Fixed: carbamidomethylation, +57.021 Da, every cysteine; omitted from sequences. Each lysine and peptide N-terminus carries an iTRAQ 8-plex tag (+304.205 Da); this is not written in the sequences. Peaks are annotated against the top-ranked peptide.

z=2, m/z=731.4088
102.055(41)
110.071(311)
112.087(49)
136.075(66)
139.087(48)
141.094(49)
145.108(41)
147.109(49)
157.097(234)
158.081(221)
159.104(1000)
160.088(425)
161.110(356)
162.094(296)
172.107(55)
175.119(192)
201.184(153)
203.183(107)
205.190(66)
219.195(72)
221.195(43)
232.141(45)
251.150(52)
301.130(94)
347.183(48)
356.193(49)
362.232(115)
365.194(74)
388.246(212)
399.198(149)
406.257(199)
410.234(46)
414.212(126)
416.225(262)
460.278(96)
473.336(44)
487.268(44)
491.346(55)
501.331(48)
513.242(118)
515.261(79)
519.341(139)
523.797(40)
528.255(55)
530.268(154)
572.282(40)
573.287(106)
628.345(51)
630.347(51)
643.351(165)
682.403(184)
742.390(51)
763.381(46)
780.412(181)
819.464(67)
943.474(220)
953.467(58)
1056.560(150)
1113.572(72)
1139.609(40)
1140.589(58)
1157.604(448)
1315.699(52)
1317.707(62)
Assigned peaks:
175.119  y1 +R
232.141  y2 +G
416.225  y4 +PS
530.268  y5 +N
643.351  y6 +L
780.412  y7 +H
943.474  y8 +Y
1056.560  y9 +I
406.257  b1 +T
519.341  b2 +I
682.403  b3 +Y
819.464  b4 +H
523.797  b6(2+) +LN
399.198  y4-17
513.242  y5-17
763.381  y7-17
501.331  b2-18
491.346  a2
365.194  int(HLN)
414.212  int(IYH)
528.255  int(YHLN)
110.071  imm(H)
112.087  imm(R-17)
136.075  imm(Y)
Interpretation: TIYHLNPSGR - almost certain
Molecular formula: C58[13C]7H104N19[15N]O18; Monoisotopic mass: 1460.8043 Da; Intensity explained: 37%; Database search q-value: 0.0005; Protein match: S-adenosylmethionine synthase (PHATRDRAFT_bd913, B7S466); Protein positions: 227-236; Protein's organism: Phaeodactylum tricornutum; Neutral mass: 1460.803 Da; Order taken from the database: P7-S8

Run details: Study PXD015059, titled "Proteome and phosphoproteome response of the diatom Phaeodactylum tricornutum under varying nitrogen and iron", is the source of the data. Sampled organism(s): Phaeodactylum tricornutum. Recorded for this sample: material: cells. Proteins were proteolysed with trypsin. Note that the instrument was LTQ Orbitrap Velos.